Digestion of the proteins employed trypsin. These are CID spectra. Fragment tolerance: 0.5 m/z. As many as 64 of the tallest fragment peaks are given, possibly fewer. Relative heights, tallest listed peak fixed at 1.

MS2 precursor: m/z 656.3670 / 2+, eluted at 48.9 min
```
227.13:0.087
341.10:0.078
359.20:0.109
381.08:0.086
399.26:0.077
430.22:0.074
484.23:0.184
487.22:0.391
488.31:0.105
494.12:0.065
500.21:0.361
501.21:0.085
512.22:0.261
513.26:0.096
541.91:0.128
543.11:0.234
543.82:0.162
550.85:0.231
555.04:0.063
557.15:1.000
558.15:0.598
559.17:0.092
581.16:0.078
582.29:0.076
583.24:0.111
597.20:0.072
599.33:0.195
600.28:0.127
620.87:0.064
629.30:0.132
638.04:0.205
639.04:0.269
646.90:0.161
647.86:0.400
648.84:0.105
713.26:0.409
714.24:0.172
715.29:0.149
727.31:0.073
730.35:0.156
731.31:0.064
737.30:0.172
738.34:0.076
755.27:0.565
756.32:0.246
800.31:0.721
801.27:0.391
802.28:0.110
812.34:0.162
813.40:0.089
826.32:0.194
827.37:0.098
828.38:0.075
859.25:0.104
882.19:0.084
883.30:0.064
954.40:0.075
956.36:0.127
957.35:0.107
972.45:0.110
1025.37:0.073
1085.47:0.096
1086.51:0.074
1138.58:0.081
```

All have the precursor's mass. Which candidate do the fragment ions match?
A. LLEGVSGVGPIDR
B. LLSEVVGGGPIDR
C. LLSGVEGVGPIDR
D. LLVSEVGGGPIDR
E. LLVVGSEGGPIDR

A - LLEGVSGVGPIDR. The counts of b and y ions that match are 13 for A, 9 for B, 10 for C, 10 for D and 9 for E.

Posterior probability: 0.99
Identified fragments: 227.13 (b2); 484.23 (a5); 494.12 (b5-H2O); 500.21 (y4); 501.21 (y4 M+1); 512.22 (b5); 513.26 (b5 M+1); 543.11 (y11++); 557.15 (y5); 581.16 (b6-H2O); 599.33 (b6); 713.26 (y7); 714.24 (y7 M+1); 727.31 (a8); 737.30 (b8-H2O); 755.27 (b8); 756.32 (b8 M+1); 800.31 (y8); 801.27 (y8 M+1); 812.34 (b9); 813.40 (b9 M+1); 956.36 (y10); 1085.47 (y11); 1086.51 (y11 M+1)